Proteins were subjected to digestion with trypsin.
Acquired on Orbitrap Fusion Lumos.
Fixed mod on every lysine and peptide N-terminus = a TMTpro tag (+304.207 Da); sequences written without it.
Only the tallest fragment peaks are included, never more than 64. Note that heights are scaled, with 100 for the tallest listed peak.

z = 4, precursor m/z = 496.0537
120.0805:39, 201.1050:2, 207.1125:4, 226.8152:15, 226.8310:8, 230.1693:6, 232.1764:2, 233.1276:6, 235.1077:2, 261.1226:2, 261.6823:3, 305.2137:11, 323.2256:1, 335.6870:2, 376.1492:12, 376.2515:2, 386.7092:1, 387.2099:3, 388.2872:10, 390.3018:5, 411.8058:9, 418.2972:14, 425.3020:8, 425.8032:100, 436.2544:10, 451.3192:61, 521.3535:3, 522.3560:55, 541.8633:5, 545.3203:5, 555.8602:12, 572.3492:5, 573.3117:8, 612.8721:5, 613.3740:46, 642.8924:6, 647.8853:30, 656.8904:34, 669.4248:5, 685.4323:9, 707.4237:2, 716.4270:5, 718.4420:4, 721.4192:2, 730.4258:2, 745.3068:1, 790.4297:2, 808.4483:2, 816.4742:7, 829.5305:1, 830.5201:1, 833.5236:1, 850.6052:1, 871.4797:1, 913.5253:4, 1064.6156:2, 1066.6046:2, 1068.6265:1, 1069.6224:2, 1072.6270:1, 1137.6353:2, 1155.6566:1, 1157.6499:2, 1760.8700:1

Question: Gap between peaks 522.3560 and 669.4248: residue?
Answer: A difference of 147.0688 is observed; it matches phenylalanine (F), residue mass 147.0684.

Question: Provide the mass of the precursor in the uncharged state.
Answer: Using (m/z − 1.00728) × 4, the mass is 1980.186 Da.

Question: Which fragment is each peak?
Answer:
ion	m/z
y1	451.3192
y2	522.3560
y2^2	261.6823
y3	669.4248
y5	871.4797
b1	418.2972
b2	850.6052
b2^2	425.8032
b4^2	555.8602
b5^2	613.3740
b6^2	656.8904
b7^2	730.4258
b6-H2O^2	647.8853
b7-H2O^2	721.4192
a1	390.3018
int SF-CO	207.1125
int PY-CO	233.1276
int SF	235.1077
int PY	261.1226
int PYD	376.1492
int KPYD	808.4483
imm. F	120.0805
cleaved tag	305.2137

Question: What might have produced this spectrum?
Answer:
- IKPYDSFAK (confidence 99%)
Another precursor seems to contribute: MHPMLNIAVR, charge 3, m/z 495.95; its peaks: y5 572.3492, b2 573.3117, y6 685.4323, y7 816.4742, y8 913.5253